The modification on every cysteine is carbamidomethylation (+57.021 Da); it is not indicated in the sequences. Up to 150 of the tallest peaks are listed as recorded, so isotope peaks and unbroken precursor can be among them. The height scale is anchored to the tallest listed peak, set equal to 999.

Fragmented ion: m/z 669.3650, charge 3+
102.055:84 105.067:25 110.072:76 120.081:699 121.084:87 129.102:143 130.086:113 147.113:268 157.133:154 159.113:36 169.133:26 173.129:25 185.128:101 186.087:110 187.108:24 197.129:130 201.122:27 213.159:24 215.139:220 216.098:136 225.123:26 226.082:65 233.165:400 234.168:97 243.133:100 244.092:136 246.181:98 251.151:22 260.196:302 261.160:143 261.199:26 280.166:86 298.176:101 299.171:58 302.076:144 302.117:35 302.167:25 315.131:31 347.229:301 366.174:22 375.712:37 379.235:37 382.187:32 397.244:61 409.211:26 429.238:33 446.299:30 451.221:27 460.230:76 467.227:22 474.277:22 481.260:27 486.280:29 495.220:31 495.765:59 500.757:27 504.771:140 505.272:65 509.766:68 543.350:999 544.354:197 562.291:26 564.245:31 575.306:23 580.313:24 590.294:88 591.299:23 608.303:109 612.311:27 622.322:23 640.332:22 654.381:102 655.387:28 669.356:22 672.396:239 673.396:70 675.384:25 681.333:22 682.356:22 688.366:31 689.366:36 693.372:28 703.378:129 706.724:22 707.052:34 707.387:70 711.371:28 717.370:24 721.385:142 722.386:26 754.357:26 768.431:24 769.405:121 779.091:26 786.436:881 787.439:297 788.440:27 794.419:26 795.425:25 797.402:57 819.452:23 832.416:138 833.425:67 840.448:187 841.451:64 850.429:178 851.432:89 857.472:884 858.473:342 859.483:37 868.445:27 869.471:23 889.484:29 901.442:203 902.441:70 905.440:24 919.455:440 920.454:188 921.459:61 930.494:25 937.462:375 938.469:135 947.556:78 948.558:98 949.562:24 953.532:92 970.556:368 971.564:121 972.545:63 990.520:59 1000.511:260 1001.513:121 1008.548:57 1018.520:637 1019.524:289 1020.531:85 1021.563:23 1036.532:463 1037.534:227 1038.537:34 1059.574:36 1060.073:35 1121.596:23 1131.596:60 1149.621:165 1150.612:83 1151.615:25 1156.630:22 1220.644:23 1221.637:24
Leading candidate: ELLDHLESVLANEPVTVK (almost certain)
PTMs: none; Chemical formula: C89H148N22O30; Monoisotopic mass: 2005.0732 Da; Error: -0.0 ppm; Intensity explained: 73%; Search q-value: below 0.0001; Stretches of unproven order: E1-L2, L3-D4
Matched peaks: 147.113 [y1 +K], 246.181 [y2 +V], 347.229 [y3 +T], 446.299 [y4 +V], 543.350 [y5 +P], 672.396 [y6 +E], 786.436 [y7 +N], 857.472 [y8 +A], 429.238 [y8++], 970.556 [y9 +L], 768.431 [y14++], 243.133 [b2 +EL], 608.303 [b5 +LDH], 721.385 [b6 +L], 850.429 [b7 +E], 937.462 [b8 +S], 1036.532 [b9 +V], 1149.621 [b10 +L], 575.306 [b10++], 1220.644 [b11 +A], 930.494 [b17++], 129.102 [y1-H2O], 130.086 [y1-NH3], 654.381 [y6-H2O], 769.405 [y7-NH3], 840.448 [y8-NH3], 953.532 [y9-NH3], 225.123 [b2-H2O], 590.294 [b5-H2O], 703.378 [b6-H2O], 832.416 [b7-H2O], 919.455 [b8-H2O], 460.230 [b8-H2O++], 1018.520 [b9-H2O], 509.766 [b9-H2O++], 1131.596 [b10-H2O], 102.055 [a1], 215.139 [a2], 157.133 [int. LA-CO], 159.113 [int. SV-CO], 169.133 [int. PV-CO], 173.129 [int. VT-CO], 185.128 [int. LA], 186.087 [int. AN], 187.108 [int. SV], 197.129 [int. PV], 201.122 [int. VT], 213.159 [int. VL], 216.098 [int. NE-CO], 226.082 [int. NE-H2O], 244.092 [int. NE], 251.151 [int. HL], 280.166 [int. PVT-H2O], 298.176 [int. PVT], 299.171 [int. LAN], 315.131 [int. ANE], 366.174 [int. LDH], 397.244 [int. PVTV], 467.227 [int. HLES], 495.220 [int. DHLE], 110.072 [imm H], 544.354 [y5 isotope], 591.299 [b5-H2O isotope], 655.387 [y6-H2O isotope], 673.396 [y6 isotope], 722.386 [b6 isotope], 787.439 [y7 isotope], 788.440 [y7 2nd isotope], 833.425 [b7-H2O isotope], 841.451 [y8-NH3 isotope], 851.432 [b7 isotope], 858.473 [y8 isotope], 859.483 [y8 2nd isotope], 920.454 [b8-H2O isotope], 921.459 [b8-H2O 2nd isotope], 938.469 [b8 isotope], 971.564 [y9 isotope], 1019.524 [b9-H2O isotope], 1020.531 [b9-H2O 2nd isotope], 1037.534 [b9 isotope], 1038.537 [b9 2nd isotope], 1221.637 [b11 isotope]

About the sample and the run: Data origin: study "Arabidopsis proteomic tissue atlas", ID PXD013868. organism=Arabidopsis thaliana. Digestion: trypsin. The fragmentation method was HCD, and the measurements were made on Q Exactive HF.